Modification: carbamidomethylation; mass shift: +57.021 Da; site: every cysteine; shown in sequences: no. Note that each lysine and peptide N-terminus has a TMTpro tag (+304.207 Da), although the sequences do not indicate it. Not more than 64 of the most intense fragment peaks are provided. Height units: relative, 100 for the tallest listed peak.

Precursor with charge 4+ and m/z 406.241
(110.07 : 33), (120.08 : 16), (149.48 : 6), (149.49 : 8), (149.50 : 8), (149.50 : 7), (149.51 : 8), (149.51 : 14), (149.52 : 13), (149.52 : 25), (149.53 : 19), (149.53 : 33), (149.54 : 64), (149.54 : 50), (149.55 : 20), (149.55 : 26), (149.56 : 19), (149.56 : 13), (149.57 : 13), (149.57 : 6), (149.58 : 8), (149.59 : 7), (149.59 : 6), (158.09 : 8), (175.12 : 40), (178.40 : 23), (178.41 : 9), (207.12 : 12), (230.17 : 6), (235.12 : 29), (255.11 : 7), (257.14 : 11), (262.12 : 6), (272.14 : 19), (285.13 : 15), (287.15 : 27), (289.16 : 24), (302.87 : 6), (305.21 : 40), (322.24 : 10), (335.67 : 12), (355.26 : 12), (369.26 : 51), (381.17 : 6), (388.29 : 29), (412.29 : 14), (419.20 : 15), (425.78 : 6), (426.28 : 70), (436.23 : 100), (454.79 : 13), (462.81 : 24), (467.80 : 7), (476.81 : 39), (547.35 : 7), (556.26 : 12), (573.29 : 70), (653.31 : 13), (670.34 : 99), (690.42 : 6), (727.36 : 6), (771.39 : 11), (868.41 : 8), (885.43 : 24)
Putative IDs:
1. KNTPHFNR - secure
Mods: only the fixed ones
Formula: C60[13C]14H118N18[15N]4O18
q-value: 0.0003
Protein's organism: Homo sapiens
Precursor neutral mass: 1620.935 Da
Order taken from the database: none
Fragment annotation:
110.07 immonium H
120.08 immonium F
158.09 y1-NH3
175.12 y1
207.12 internal PH-CO
235.12 internal PH
257.14 internal HF-CO
262.12 internal FN
272.14 y2-NH3
285.13 internal HF
287.15 y4²⁺
289.16 y2
305.21 whole tag
335.67 y5²⁺
369.26 b1²⁺
419.20 y3-NH3
426.28 b2²⁺
436.23 y3
467.80 b3-H2O²⁺
476.81 b3²⁺
556.26 y4-NH3
573.29 y4
653.31 y5-NH3
670.34 y5
771.39 y6
868.41 y7-NH3
885.43 y7

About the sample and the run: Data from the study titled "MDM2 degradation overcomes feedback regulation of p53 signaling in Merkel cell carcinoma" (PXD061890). Sample source (organism): Homo sapiens. Protease for the digest: trypsin. Spectra were acquired by HCD fragmentation; the instrument was Orbitrap Fusion Lumos.